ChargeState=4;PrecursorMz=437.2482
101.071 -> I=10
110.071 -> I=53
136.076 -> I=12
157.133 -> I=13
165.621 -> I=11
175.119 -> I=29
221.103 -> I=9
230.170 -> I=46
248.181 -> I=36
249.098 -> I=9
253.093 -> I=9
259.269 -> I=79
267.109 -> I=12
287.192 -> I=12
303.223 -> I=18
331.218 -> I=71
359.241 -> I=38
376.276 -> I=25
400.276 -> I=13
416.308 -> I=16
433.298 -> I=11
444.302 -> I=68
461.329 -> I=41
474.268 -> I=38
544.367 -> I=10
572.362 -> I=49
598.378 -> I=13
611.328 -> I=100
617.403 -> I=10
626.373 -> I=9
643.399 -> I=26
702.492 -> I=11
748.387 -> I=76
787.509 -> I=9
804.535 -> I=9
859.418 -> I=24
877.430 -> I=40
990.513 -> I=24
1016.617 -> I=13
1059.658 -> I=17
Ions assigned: 101.071 -> Q immonium, 110.071 -> H immonium, 175.119 -> y(1), 230.170 -> tag ion, 249.098 -> EH-H2O internal, 253.093 -> HD internal, 267.109 -> EH internal, 303.223 -> a(1), 331.218 -> b(1), 359.241 -> y(3), 416.308 -> a(2), 444.302 -> b(2), 474.268 -> y(4), 544.367 -> a(3), 572.362 -> b(3), 611.328 -> y(5), 626.373 -> b(4)-NH3, 643.399 -> b(4), 748.387 -> y(6), 859.418 -> y(7)-H2O, 877.430 -> y(7), 990.513 -> y(8)
Peptide call: (tmt)-TLQALIEHHDALR
Reliability: strong
Mods: a TMT 6/10/11-plex tag on the N-terminus
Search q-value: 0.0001

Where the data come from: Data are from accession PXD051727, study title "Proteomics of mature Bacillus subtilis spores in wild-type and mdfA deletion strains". Taxon: Bacillus subtilis PY79. Recorded for this sample: strain: PY79; material: mature spores; extract: high pH reversed-phase peptide fraction; fraction: 6. The enzyme used for digestion was trypsin. Data were collected on Orbitrap Fusion.